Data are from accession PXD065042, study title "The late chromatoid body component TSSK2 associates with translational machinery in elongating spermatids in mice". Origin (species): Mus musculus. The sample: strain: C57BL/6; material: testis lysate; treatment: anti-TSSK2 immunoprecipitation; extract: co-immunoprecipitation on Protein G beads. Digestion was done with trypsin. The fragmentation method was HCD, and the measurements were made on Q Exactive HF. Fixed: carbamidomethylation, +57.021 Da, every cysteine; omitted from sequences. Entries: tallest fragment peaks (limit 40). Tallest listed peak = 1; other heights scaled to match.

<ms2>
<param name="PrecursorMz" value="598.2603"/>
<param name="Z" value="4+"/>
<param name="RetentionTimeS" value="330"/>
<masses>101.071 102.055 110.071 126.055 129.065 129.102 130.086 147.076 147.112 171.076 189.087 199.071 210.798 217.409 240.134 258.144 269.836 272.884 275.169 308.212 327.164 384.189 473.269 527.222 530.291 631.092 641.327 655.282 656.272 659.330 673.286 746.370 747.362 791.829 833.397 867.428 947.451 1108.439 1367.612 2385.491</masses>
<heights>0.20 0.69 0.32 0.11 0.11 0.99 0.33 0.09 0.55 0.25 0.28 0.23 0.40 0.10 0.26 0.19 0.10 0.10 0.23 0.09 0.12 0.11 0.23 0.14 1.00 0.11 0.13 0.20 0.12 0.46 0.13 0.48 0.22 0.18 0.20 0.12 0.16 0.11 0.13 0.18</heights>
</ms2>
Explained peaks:
147.112 → y1 +K
275.169 → y2 +Q
473.269 → y4 +PT
530.291 → y5 +G
659.330 → y6 +E
746.370 → y7 +S
833.397 → y8 +S
947.451 → y9 +N
673.286 → b7
129.102 → y1-18
130.086 → y1-17
258.144 → y2-17
641.327 → y6-18
199.071 → b2-18
527.222 → b5-18
655.282 → b7-18
102.055 → a1
189.087 → a2
129.065 → int(AG)
327.164 → int(PTQ)
384.189 → int(GPTQ)
101.071 → immonium Q
110.071 → immonium H
Proposed sequence: ESGDRAGHSCEKENSSEGPTQK
Probability: 0.90
PTMs: only the fixed ones
Theoretical neutral mass: 2389.0200 Da
Precursor error: -3.3 ppm
Share of listed intensity explained: 74%
Bonds covered: 9 of 21
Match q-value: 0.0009
Protein: Sperm-associated antigen 16 protein (Spag16, Q8K450)
Protein positions: 281-302
Precursor neutral mass: 2389.012 Da